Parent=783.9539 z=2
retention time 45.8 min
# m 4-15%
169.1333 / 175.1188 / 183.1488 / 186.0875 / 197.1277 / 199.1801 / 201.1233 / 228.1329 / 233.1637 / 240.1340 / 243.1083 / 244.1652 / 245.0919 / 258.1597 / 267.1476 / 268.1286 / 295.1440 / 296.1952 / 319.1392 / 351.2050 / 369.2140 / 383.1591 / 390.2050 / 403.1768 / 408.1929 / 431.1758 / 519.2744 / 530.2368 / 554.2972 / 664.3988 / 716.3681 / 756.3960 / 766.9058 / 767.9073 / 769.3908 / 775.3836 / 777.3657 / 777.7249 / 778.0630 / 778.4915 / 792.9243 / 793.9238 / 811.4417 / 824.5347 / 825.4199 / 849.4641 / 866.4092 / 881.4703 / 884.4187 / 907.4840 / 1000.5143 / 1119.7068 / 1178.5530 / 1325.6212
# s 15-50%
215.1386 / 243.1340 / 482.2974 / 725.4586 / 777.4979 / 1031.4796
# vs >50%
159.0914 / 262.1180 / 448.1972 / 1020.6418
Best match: FNWVPVVPLSALPK
Match probability: 0.90
Other possibilities: nothing close
Modified residues: none; Monoisotopic mass: 1565.8970 Da; Error: -2.4 ppm; Matched intensity: 52%; Backbone bonds with an ion: 5 of 13; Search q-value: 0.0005
Peak labels: 159.0914 (imm. W); 169.1333 (int. VP-CO); 197.1277 (int. VP); 201.1233 (int. LS); 244.1652 (y2); 245.0919 (b2-NH3); 262.1180 (b2); 296.1952 (int. VPV); 369.2140 (int. PLSA); 431.1758 (b3-NH3); 448.1972 (b3); 482.2974 (int. PLSAL); 530.2368 (b4-NH3); 725.4586 (y7); 825.4199 (b7-NH3); 1020.6418 (y10); 1119.7068 (y11)

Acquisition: organism=Nicotiana benthamiana. Enzymatic digestion was performed using trypsin. Peptides were fragmented with HCD and the spectra were recorded on Q Exactive.